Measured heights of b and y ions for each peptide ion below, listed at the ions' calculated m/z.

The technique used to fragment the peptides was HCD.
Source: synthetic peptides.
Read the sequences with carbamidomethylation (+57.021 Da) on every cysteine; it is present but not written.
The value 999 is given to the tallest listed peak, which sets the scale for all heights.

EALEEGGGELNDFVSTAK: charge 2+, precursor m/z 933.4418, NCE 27
147.113 , 106 <y1>
201.087 , 514 <b2>
218.150 , 151 <y2>
314.171 , 359 <b3>
319.198 , 145 <y3>
406.230 , 767 <y4>
443.214 , 332 <b4>
505.298 , 195 <y5>
572.256 , 200 <b5>
629.278 , 67 <b6>
652.366 , 189 <y6>
686.299 , 57 <b7>
712.339 , 99 <y14^2+>
743.321 , 61 <b8>
767.393 , 135 <y7>
776.860 , 116 <y15^2+>
833.402 , 140 <y16^2+>
872.363 , 89 <b9>
881.436 , 402 <y8>
985.447 , 28 <b10>
994.520 , 435 <y9>
1123.563 , 155 <y10>
1180.584 , 308 <y11>
1214.517 , 24 <b12>
1237.606 , 350 <y12>
1294.627 , 999 <y13>
1423.670 , 492 <y14>
1460.654 , 24 <b14>
1552.713 , 164 <y15>
1665.797 , 31 <y16>

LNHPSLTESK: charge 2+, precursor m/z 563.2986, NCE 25
147.113 , 109 <y1>
228.134 , 94 <b2>
234.145 , 268 <y2>
363.187 , 19 <y3>
365.193 , 667 <b3>
381.206 , 29 <y7^2+>
446.730 , 3 <b8^2+>
449.735 , 920 <y8^2+>
462.246 , 5 <b4>
464.235 , 31 <y4>
506.757 , 131 <y9^2+>
549.278 , 10 <b5>
577.319 , 13 <y5>
662.362 , 16 <b6>
664.351 , 48 <y6>
761.404 , 999 <y7>
763.410 , 15 <b7>
892.452 , 126 <b8>
898.463 , 147 <y8>
979.484 , 26 <b9>

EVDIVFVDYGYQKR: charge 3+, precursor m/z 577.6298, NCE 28
175.119 , 36 <y1>
229.118 , 188 <b2>
297.672 , 4 <y4^2+>
303.214 , 15 <y2>
344.145 , 53 <b3>
407.714 , 115 <y6^2+>
431.272 , 21 <y3>
457.229 , 23 <b4>
465.227 , 130 <y7^2+>
514.762 , 262 <y8^2+>
556.298 , 10 <b5>
588.296 , 929 <y9^2+>
594.336 , 27 <y4>
637.830 , 999 <y10^2+>
651.357 , 115 <y5>
694.372 , 97 <y11^2+>
703.366 , 3 <b6>
751.886 , 337 <y12^2+>
801.420 , 15 <y13^2+>
802.435 , 4 <b7>
814.421 , 98 <y6>
917.461 , 1 <b8>
929.448 , 164 <y7>
1028.516 , 83 <y8>
1175.584 , 51 <y9>
1274.653 , 9 <y10>

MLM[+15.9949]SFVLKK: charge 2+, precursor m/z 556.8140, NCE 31
147.113 , 518 <y1>
245.132 , 486 <b2>
275.208 , 270 <y2>
388.292 , 155 <y3>
392.167 , 160 <b3>
434.752 , 402 <y7^2+>
479.199 , 33 <b4>
487.360 , 116 <y4>
491.294 , 656 <y8^2+>
626.268 , 39 <b5>
634.429 , 135 <y5>
721.461 , 575 <y6>
725.336 , 88 <b6>
868.496 , 999 <y7>
981.580 , 221 <y8>

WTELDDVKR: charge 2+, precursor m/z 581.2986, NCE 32
175.119 , 271 <y1>
259.158 , 7 <y4^2+>
288.134 , 199 <b2>
303.214 , 83 <y2>
316.672 , 20 <y5^2+>
373.214 , 74 <y6^2+>
402.282 , 252 <y3>
417.177 , 64 <b3>
437.735 , 57 <y7^2+>
488.259 , 175 <y8^2+>
517.309 , 315 <y4>
530.261 , 6 <b4>
632.336 , 464 <y5>
745.420 , 557 <y6>
760.315 , 12 <b6>
874.463 , 999 <y7>
975.511 , 747 <y8>

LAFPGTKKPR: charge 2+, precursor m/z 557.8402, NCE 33
175.119 , 44 <y1>
185.128 , 211 <b2>
272.172 , 58 <y2>
315.208 , 19 <y5^2+>
332.197 , 43 <b3>
343.719 , 51 <y6^2+>
392.245 , 999 <y7^2+>
400.267 , 51 <y3>
429.250 , 6 <b4>
465.780 , 452 <y8^2+>
501.298 , 83 <y9^2+>
629.409 , 42 <y5>
686.431 , 136 <y6>
783.484 , 682 <y7>
843.509 , 6 <b8>
930.552 , 79 <y8>
1001.589 , 28 <y9>